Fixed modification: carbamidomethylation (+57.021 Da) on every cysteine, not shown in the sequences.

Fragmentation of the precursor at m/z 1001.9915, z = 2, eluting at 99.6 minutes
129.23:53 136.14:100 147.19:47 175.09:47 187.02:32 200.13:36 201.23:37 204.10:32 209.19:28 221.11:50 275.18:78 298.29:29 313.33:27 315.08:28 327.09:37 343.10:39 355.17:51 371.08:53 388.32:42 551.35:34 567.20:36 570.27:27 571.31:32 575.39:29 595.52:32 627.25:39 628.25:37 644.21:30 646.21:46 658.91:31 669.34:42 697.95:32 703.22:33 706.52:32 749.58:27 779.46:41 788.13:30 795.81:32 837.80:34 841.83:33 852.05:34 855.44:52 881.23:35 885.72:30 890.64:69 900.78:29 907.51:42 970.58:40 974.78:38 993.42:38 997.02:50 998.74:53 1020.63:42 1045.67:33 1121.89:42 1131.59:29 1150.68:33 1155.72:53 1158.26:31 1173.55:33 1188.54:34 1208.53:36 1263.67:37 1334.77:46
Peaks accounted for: 147.19 (y1) | 204.10 (y2) | 275.18 (y3) | 388.32 (y4) | 551.35 (y5) | 779.46 (y7) | 907.51 (y8) | 1020.63 (y9) | 1263.67 (y11) | 1334.77 (y12) | 221.11 (b2) | 570.27 (b5) | 669.34 (b6) | 855.44 (b8) | 1131.59 (y10-NH3) | 993.42 (precursor-H2O^2+)
First choice: YGYGEVADQIQDLYLAGK (prob. 99%)
Monoisotopic mass: 2001.9684 Da
Intensity explained: 27%
Bond coverage: 13 of 17

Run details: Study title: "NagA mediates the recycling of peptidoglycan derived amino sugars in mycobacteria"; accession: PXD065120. The sample analysed here came from Mycolicibacterium smegmatis. Conditions of this sample: material: whole cells; medium: Middlebrook 7H9; time: mid-exponential phase (OD600 0.8); genotype: nagA deletion mutant. The protease here was trypsin. Instrument | Orbitrap Fusion. Expect fragment mass errors of up to 0.5 m/z.